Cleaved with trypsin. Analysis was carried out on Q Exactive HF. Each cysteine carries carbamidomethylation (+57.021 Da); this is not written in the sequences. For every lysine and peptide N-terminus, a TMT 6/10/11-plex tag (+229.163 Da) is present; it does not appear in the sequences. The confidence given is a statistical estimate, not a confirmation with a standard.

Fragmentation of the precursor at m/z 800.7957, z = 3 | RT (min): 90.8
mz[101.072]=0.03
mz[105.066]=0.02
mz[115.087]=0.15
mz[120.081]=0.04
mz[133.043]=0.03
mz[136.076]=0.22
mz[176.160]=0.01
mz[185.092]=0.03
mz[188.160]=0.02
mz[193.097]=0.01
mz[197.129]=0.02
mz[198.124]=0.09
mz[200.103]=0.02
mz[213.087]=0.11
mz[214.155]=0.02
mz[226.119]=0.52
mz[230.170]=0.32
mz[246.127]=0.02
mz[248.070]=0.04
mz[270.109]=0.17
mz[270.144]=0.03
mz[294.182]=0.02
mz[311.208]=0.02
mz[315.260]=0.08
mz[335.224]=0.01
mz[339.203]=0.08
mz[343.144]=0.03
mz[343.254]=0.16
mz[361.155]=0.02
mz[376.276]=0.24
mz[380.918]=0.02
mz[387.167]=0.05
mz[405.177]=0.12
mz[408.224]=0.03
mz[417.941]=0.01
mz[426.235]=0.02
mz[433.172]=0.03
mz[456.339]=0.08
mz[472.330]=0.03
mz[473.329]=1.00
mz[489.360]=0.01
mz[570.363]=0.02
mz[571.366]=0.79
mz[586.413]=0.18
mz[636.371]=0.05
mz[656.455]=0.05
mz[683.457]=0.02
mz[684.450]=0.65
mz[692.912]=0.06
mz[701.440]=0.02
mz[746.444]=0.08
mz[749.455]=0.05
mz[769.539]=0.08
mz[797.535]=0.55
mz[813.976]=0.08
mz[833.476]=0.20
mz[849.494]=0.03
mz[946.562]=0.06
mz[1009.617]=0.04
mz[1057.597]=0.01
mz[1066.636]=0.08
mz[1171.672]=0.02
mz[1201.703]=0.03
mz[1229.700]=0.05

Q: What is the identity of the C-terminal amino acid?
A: Lysine (K)

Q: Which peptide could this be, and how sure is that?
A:
  IIDLIPDGYPQISCLPK	0.99

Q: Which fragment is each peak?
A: 376.276 y1, 473.329 y2, 586.413 y3, 746.444 y4, 833.476 y5, 946.562 y6, 1171.672 y8, 343.254 b1, 456.339 b2, 571.366 b3, 684.450 b4, 797.535 b5, 1009.617 b7, 1066.636 b8, 1229.700 b9, 1057.597 y7-NH3, 315.260 a1, 656.455 a4, 769.539 a5, 1201.703 a9, 185.092 PD-CO internal, 198.124 PQ-CO internal, 213.087 PD internal, 226.119 PQ internal, 248.070 SC internal, 270.109 PDG internal, 339.203 PQI internal, 343.144 ISC-H2O internal, 361.155 ISC internal, 426.235 PQIS internal, 433.172 PDGY internal, 101.072 Q immonium, 133.043 C(cam) immonium, 136.076 Y immonium, 230.170 tag ion

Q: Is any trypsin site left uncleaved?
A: No, none.

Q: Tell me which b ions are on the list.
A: b1, b2, b3, b4, b5, b7, b8 and b9.